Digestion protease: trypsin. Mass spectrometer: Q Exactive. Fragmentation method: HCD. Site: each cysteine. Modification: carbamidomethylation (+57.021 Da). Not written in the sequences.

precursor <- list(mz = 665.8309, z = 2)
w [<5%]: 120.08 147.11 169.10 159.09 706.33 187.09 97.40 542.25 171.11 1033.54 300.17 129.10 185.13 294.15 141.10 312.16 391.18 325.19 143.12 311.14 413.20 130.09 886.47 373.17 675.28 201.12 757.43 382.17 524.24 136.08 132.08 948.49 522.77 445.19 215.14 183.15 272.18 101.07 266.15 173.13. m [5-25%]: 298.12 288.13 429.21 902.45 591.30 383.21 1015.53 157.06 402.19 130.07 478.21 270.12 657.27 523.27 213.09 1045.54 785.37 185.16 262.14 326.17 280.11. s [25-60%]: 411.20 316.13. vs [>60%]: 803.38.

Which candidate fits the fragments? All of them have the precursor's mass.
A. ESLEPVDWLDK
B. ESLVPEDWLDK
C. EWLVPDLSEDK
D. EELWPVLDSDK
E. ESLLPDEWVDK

Selected: C, EWLVPDLSEDK.

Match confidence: almost certain
Assigned peaks: 129.10 [y(1)-H2O+] | 130.09 [y(1)-NH3+] | 147.11 [y(1)+] | 159.09 [imm. W] | 173.13 [int(LS-CO)] | 201.12 [int(LS)] | 213.09 [int(PD)] | 262.14 [y(2)+] | 272.18 [int(WL-CO)] | 288.13 [a(2)+] | 298.12 [b(2)-H2O+] | 300.17 [int(WL)] | 312.16 [int(VPD)] | 316.13 [b(2)+] | 326.17 [int(PDL)] | 373.17 [y(3)-H2O+] | 391.18 [y(3)+] | 402.19 [y(7)++] | 411.20 [b(3)-H2O+] | 413.20 [int(PDLS)] | 429.21 [b(3)+] | 445.19 [int(DLSE)] | 478.21 [y(4)+] | 542.25 [int(PDLSE)] | 591.30 [y(5)+] | 657.27 [int(PDLSED)] | 706.33 [y(6)+] | 785.37 [y(7)-H2O+] | 803.38 [y(7)+] | 902.45 [y(8)+] | 1015.53 [y(9)+]